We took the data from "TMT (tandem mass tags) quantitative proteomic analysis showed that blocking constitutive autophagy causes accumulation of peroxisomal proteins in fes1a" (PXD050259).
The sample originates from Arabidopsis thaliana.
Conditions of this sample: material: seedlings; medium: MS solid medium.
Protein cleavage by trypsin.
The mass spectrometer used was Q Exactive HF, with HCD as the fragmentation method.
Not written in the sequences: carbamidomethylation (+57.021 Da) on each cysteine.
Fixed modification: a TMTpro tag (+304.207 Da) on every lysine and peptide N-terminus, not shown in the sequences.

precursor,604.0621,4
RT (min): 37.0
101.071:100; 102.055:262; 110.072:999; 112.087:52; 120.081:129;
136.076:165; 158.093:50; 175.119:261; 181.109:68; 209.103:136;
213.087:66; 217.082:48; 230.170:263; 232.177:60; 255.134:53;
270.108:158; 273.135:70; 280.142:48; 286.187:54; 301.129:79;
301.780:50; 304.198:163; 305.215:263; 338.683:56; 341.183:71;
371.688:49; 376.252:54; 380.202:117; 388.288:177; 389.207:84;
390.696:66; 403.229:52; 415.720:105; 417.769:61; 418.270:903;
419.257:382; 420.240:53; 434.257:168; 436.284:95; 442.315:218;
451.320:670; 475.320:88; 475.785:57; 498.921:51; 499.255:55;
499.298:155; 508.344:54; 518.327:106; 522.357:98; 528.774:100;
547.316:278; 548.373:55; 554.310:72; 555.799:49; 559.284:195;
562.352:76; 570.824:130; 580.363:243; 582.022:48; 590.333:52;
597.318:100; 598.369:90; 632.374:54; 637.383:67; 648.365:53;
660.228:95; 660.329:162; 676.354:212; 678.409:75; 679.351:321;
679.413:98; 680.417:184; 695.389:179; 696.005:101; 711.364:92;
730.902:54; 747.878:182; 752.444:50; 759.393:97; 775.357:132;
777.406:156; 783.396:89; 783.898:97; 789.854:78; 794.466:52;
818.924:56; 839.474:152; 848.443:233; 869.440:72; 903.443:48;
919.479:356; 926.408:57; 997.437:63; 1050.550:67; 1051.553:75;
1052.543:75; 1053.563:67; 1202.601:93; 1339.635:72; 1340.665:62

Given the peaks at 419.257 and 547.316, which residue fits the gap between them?
The peaks are 128.059 apart, matching glutamine (Q) with residue mass 128.059.

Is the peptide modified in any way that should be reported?
None to report.

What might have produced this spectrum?
NQETAAHYEDDVREK
Chance of being right: 99%

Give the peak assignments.
101.07	Imm-Q
102.06	Imm-E
110.07	Imm-H
112.09	Imm-R-17
136.08	Imm-Y
181.11	int AH-28
209.10	int AH
273.14	int HY-28
280.14	int AAH
301.13	int HY
305.22	intact tag
418.27	y4^2
419.26	b1
451.32	y1
475.79	y5^2
498.92	y9^3
499.26	y9^3 13C
528.77	b7^2
547.32	b2
562.35	y2-18
580.36	y2
648.37	a3
676.35	b3
679.35	y8^2
747.88	y9^2
759.39	b4-18
777.41	b4
783.40	y10^2
783.90	y10^2 13C
789.85	b11^2
818.92	y11^2
848.44	b5
869.44	y12^2
919.48	b6
1340.67	y8-17

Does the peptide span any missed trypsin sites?
Yes, 1: after R13.